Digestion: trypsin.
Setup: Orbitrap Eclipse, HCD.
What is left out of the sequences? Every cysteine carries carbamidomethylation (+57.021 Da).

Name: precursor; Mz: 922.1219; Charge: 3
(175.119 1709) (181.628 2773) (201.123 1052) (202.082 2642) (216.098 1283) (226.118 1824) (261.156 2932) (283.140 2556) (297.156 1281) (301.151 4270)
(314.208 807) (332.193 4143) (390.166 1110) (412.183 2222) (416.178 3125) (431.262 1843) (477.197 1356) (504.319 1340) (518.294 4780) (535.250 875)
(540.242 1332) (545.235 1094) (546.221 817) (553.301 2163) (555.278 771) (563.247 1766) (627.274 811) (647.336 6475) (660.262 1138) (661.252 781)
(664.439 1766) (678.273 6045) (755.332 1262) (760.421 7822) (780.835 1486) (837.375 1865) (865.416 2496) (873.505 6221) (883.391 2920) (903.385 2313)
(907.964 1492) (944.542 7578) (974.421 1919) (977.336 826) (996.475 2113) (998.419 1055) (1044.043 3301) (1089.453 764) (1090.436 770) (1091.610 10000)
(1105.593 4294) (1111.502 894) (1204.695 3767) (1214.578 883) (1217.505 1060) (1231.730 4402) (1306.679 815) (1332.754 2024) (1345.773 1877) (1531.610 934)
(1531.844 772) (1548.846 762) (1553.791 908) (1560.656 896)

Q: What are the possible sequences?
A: NSVDFDPQADQSQQLFALLESVANK
Certainty: 99%

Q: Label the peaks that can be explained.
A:
y2+ 261.156
y3+ 332.193
y4+ 431.262
y5+ 518.294
y6+ 647.336
y7+ 760.421
y8+ 873.505
y9+ 944.542
y10+ 1091.610
y11+ 1204.695
y12+ 1332.754
y19++ 1044.043
b2+ 202.082
b3+ 301.151
b4+ 416.178
b5+ 563.247
b6+ 678.273
b8+ 903.385
b9+ 974.421
b10+ 1089.453
b11+ 1217.505
b14+ 1560.656
b3-H2O+ 283.140
b5-H2O+ 545.235
b5-NH3+ 546.221
b6-H2O+ 660.262
b6-NH3+ 661.252
a5+ 535.250
QS internal 216.098
PQ internal 226.118
PQA internal 297.156
DPQA internal 412.183
VDFD internal 477.197
PQADQ internal 540.242
PQADQS internal 627.274
Probable co-eluting peptide: TVLWNPEDLIPLPIPK (2+), giving b2+ 201.123, b3+ 314.208, y6+ 664.439, y11+ 1231.730, y12+ 1345.773, y13+ 1531.844